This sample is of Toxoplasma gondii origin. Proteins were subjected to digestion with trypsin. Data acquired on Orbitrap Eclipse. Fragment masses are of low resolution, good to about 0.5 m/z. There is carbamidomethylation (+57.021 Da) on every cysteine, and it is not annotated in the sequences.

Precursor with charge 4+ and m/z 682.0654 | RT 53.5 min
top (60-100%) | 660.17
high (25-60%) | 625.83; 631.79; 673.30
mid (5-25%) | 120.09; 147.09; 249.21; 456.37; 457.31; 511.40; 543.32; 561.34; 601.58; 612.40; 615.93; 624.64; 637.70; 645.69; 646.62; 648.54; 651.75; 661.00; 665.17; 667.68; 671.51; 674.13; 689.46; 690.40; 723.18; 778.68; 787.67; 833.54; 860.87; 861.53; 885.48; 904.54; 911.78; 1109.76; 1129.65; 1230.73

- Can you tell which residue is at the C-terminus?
  Lysine, written K.

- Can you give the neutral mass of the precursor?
  2724.232 Da. Working: subtract the proton mass 1.00728 from the m/z, then multiply by 4.

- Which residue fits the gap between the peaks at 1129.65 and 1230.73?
  Observed difference: 101.08. Matching residue: threonine (T). Residue mass: 101.05.

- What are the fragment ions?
  immonium F 120.09
y1 147.09
y4 511.40
b5-18 543.32
b5 561.34
y5 612.40
y10^2 615.93
y16-18^3 625.83
b6-18 671.51
b6 689.46
b6 M+1 690.40
y12^2 723.18
y13-18^2 778.68
y13^2 787.67
b8 833.54
y14^2 or b23^3 860.87
y7 885.48
b9 904.54
y15^2 911.78
y9 1129.65
y10 1230.73

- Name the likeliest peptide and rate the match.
  SRDTTQSGATFEDVTDECLTLHNK [0.99]

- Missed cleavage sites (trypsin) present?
  Missed cleavages: 1; C-terminal to R2.